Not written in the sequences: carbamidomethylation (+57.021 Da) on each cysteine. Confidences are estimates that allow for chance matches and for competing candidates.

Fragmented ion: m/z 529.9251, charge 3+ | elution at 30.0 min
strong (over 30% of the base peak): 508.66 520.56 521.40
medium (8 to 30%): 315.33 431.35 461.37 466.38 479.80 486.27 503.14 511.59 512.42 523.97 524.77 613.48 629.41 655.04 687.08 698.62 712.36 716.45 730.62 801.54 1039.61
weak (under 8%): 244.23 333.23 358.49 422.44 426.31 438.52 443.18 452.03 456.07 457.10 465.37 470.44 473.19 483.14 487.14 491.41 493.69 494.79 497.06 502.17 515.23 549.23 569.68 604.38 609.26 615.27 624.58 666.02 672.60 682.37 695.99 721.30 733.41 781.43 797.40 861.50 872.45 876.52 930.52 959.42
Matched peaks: 333.23 [y3] | 461.37 [y4] | 629.41 [y6] | 716.45 [y7] | 876.52 [y8] | 1039.61 [y9] | 520.56 [y9^2] | 613.48 [y11^2] | 687.08 [y12^2] | 730.62 [y13^2] | 549.23 [b5] | 712.36 [b6] | 872.45 [b7] | 959.42 [b8] | 244.23 [y2-H2O] | 655.04 [b12-H2O^2] | 523.97 [p-H2O^3]
Rank 1: KSM(ox)SVYCSPAKASR - almost certain
PTMs: oxidation on M3; Calculated monoisotopic mass: 1586.7545 Da; Precursor error: -0.6 ppm; Matched intensity: 42%; Bonds covered: 9 of 13; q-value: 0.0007; Protein match: Calcium-transporting ATPase (ATP2A1, A0ABM5GSL3); Position in protein: 492-505

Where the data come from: The sample comes from Pogona vitticeps. The digest was prepared with trypsin. These spectra were measured on Orbitrap Fusion Lumos. The fragment scans are low resolution (about ±0.5 m/z).